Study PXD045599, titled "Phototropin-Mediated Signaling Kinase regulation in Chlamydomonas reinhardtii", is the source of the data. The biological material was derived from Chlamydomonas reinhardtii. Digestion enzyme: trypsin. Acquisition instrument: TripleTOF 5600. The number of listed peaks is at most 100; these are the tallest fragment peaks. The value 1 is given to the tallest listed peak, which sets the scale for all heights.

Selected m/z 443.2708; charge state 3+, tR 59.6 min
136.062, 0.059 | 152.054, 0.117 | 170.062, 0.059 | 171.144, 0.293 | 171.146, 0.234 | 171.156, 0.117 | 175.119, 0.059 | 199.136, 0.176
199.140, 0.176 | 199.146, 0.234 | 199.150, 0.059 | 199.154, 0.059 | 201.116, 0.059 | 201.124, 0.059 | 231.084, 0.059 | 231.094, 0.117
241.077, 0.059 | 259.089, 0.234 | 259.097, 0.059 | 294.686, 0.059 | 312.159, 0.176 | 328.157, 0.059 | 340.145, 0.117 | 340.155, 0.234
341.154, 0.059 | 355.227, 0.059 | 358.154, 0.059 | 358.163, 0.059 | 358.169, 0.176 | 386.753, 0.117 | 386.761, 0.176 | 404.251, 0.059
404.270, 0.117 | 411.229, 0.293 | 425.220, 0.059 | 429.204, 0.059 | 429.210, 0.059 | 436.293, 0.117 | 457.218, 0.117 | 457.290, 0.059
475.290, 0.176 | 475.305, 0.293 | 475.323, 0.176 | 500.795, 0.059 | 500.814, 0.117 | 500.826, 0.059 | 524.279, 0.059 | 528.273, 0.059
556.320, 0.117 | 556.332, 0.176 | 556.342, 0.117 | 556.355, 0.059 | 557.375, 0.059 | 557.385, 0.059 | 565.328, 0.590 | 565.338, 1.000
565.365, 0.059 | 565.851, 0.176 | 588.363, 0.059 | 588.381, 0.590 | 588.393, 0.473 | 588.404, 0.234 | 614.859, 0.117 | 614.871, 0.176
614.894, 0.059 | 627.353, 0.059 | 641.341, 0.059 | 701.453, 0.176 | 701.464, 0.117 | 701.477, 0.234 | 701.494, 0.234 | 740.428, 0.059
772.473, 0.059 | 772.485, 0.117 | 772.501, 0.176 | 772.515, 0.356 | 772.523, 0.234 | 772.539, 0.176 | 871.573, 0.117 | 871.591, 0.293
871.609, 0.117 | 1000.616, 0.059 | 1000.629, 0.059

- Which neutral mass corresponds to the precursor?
  It is 1326.791 Da, since (m/z − 1.00728) × 3 gives that value.

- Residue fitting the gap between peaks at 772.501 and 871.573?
  Difference 99.072, in line with valine (V) (residue mass 99.068).

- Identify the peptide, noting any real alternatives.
  VVEEVALIATKR, probability 99%

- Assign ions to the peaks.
  175.119: y1, 475.305: y4, 588.381: y5, 701.464: y6, 772.501: y7, 386.753: y7²⁺, 871.573: y8, 436.293: y8²⁺, 1000.616: y9, 500.814: y9²⁺, 565.328: y10²⁺, 614.871: y11²⁺, 199.146: b2, 740.428: b7, 457.290: y4-H2O, 556.332: y10-H2O²⁺, 171.146: a2, 358.163: internal-VEE

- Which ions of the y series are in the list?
  y1, y4, y5, y6, y7, y8, y9, y10 and y11.

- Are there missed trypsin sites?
  1; cleavage was missed after K11.